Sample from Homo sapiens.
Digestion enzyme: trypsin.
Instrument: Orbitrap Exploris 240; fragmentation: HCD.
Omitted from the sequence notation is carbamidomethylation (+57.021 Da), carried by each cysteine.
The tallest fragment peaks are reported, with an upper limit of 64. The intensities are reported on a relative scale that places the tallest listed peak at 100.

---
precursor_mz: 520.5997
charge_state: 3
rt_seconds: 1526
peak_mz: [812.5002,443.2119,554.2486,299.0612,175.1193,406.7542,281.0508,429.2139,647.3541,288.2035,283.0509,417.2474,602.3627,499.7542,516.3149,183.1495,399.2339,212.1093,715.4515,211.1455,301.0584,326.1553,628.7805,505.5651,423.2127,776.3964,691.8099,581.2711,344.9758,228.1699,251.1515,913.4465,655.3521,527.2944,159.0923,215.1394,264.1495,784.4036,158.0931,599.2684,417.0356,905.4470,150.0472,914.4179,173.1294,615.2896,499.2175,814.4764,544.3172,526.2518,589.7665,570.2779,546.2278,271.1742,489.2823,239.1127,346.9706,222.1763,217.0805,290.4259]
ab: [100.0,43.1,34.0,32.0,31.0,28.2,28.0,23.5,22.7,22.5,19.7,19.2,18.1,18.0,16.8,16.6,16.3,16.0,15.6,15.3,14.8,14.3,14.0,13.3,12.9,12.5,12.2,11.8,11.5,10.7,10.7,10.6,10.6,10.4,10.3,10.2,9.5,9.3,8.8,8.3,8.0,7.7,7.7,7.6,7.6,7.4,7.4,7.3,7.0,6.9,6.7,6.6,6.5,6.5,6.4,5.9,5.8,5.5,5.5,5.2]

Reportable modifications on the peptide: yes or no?
Negative.

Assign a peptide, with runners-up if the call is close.
LREQQEEMVELR
Estimated confidence: 0.99

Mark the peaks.
158.0931 y1-NH3, 175.1193 y1, 264.1495 b4++, 271.1742 y2-NH3, 288.2035 y2, 399.2339 b3, 417.2474 y3, 516.3149 y4, 527.2944 b4, 647.3541 y5, 655.3521 b5, 776.3964 y6, 784.4036 b6, 905.4470 y7, 913.4465 b7

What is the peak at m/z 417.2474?
m/z 417.2474 corresponds to y3, i.e. the last 3 residues (ELR), charge 1+.

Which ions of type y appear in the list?
y1, y2, y3, y4, y5, y6 and y7.